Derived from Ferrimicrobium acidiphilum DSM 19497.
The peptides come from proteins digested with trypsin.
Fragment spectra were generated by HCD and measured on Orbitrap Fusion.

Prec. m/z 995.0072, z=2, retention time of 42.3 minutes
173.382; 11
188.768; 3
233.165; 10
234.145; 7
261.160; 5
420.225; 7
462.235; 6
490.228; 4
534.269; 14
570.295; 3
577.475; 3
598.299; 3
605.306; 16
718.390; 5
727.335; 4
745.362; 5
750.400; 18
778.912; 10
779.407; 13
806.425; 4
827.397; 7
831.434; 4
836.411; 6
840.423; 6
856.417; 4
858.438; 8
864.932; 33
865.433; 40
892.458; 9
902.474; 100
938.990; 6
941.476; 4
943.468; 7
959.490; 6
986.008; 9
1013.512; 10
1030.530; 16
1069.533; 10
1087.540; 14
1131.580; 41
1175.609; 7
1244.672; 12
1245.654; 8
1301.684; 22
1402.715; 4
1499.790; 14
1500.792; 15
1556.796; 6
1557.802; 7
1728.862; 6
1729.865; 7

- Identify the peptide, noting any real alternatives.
  LFGN[Deamidated]GPTGLTQPSIANWSK
Match probability: 0.95
Next best: none found

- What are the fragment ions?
  234.145 y2
420.225 y3
534.269 y4
605.306 y5
718.390 y6
902.474 y8
1030.530 y9
1131.580 y10
1244.672 y11
1301.684 y12
1499.790 y14
750.400 y14(2+)
1556.796 y15
778.912 y15(2+)
836.411 y16(2+)
1728.862 y17
864.932 y17(2+)
261.160 b2
490.228 b5
745.362 b8
858.438 b9
959.490 b10
1087.540 b11
1013.512 y9-17
856.417 y17-17(2+)
727.335 b8-18
840.423 b9-18
941.476 b10-18
1069.533 b11-18
233.165 a2
462.235 a5
986.008 prec-18(2+)
779.407 y15(2+) M+1
865.433 y17(2+) M+1
1500.792 y14 M+1
1557.802 y15 M+1
1729.865 y17 M+1

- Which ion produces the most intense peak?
  The peak at m/z 902.474 comes from y8, that is, the last 8 residues (PSIANWSK), charge 1+.

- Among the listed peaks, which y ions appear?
  y2, y3, y4, y5, y6, y8, y9, y10, y11, y12, y14, y15, y16 and y17.

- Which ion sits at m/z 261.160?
  m/z 261.160 is b2: the first 2 residues (LF), charge 1+.

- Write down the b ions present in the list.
  b2, b5, b8, b9, b10 and b11.